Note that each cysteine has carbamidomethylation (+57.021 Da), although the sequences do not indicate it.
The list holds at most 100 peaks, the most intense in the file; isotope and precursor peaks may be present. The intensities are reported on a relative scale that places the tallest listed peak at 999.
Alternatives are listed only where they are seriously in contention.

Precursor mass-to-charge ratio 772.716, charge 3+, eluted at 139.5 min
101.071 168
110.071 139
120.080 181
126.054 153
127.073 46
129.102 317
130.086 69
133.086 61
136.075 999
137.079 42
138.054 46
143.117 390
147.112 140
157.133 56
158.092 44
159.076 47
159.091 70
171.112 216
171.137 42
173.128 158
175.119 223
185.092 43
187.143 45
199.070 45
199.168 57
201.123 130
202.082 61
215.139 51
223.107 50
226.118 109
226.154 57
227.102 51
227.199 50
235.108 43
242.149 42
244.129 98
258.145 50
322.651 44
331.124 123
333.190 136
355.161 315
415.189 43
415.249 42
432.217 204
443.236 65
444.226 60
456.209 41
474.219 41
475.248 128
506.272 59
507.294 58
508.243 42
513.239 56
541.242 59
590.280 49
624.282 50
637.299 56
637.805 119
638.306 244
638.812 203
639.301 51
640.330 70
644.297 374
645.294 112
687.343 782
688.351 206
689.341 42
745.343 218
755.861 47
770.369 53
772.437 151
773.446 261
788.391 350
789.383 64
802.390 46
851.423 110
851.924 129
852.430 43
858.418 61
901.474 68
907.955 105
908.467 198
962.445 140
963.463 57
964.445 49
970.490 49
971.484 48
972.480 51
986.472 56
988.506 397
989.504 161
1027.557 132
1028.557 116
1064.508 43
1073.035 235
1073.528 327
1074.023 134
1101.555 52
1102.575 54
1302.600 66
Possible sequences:
  AVSN(+0.98)EIVRFPTDQLTPDQER, tentative, 60%
  AVSNEIVRFPTDQLTPDQER with an M+1 precursor, speculative, 20%
  AVSNEIVRFPTDQ(+0.98)LTPDQER, speculative, 10%
Source protein: Myeloperoxidase (MPO, P05164); Neutral mass: 2315.126 Da
Identified fragments, taking the likeliest candidate: y1 at 175.119, y3 at 432.217, y5 at 644.297, y5²⁺ at 322.651, y6 at 745.343, y7 at 858.418, y8 at 986.472, y14²⁺ at 851.423, y15²⁺ at 907.955, y16²⁺ at 972.480, b2 at 171.112, b3 at 258.145, y1-NH3 at 158.092, y3-NH3 at 415.189, y16-H2O²⁺ at 963.463, y18-H2O²⁺ at 1064.508, b4-H2O at 355.161, a2 at 143.117, imm(Q) at 101.071, imm(F) at 120.080, y5+i at 645.294, y14²⁺+i at 851.924, y14²⁺+2i at 852.430

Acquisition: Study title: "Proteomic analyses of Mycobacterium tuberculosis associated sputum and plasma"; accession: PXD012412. The study covers Mycobacterium tuberculosis and Homo sapiens. Sample details: extract: FASP tryptic digest. Proteins were subjected to digestion with trypsin. Setup: Q Exactive, HCD.